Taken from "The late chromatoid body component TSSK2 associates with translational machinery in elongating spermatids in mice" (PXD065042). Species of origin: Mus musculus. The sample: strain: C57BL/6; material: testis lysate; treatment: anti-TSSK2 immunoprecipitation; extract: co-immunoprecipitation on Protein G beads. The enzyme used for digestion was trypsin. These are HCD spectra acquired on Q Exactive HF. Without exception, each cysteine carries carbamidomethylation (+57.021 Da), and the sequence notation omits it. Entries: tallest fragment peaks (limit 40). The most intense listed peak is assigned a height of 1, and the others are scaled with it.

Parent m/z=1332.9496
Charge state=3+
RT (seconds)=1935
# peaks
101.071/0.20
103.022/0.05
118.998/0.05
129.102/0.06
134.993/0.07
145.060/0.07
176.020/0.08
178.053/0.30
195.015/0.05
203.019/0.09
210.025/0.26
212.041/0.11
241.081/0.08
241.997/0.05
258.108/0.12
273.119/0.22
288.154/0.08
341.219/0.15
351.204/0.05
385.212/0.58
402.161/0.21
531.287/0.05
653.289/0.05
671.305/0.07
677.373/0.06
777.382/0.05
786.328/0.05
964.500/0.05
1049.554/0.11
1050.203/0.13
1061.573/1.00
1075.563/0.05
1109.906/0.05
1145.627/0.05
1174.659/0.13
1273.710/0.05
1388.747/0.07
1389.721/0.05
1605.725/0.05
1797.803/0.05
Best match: SGQEPTADGQDEAGGEGGHFGLYAFEDVLPPRPTQPPAT as its M+1 isotope, high, 85%; something unlisted, very low, 15%
Modifications: none
Molecular formula: C174H255N47O62
Share of listed intensity explained: 60%
Stretches of unproven order: S1-G2, P5-A7, G9-E26, P30-Q35, P37-T39
Assigned peaks:
| m/z | ion |
|---|---|
| 288.154 | y3 |
| 385.212 | y4 |
| 1061.573 | y10 |
| 531.287 | y10++ |
| 1174.659 | y11 |
| 1273.710 | y12 |
| 1388.747 | y13 |
| 145.060 | b2 |
| 273.119 | b3 |
| 402.161 | b4 |
| 671.305 | b7 |
| 786.328 | b8 |
| 653.289 | b7-H2O |
| 1797.803 | b35-NH3++ |
| 258.108 | int QE |
| 677.373 | int PPRPTQ |
| 101.071 | immonium Q |